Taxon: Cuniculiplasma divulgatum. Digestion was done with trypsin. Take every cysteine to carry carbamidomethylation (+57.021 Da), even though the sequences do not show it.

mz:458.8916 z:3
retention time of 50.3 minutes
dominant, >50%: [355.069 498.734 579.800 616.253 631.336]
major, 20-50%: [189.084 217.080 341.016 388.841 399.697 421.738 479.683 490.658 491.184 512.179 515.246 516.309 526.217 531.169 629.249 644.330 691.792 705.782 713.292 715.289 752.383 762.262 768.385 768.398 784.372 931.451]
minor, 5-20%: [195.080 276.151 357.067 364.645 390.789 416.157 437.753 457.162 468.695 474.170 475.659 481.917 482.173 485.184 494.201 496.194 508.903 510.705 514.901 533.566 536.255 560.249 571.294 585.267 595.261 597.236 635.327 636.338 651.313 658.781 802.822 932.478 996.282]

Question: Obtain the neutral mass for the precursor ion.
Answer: Using (m/z − 1.00728) × 3, the mass is 1373.653 Da.

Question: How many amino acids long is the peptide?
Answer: Residue count: 11.

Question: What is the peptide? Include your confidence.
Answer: SENLYHDLVER
Confidence: very high
Not ruled out: none

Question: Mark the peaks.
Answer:
a2+: 189.084
b2+: 217.080
y4+: 516.309
b9++: 536.255
y9-NH3++: 571.294
y9++: 579.800
y5+: 631.336
y10-H2O++: 635.327
y10++: 644.330
y6+: 768.398
y7+: 931.451

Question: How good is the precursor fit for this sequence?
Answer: The calculated value is m/z 458.8931, and the resulting error is -3.3 ppm.

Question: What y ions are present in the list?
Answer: y4, y5, y6, y7, y9 and y10.

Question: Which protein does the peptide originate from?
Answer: Uncharacterized protein (CPM_0014, A0A1R4A4L5), residues 133 to 143; number of other genes with the same peptide: 1.

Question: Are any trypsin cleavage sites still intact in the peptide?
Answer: None present.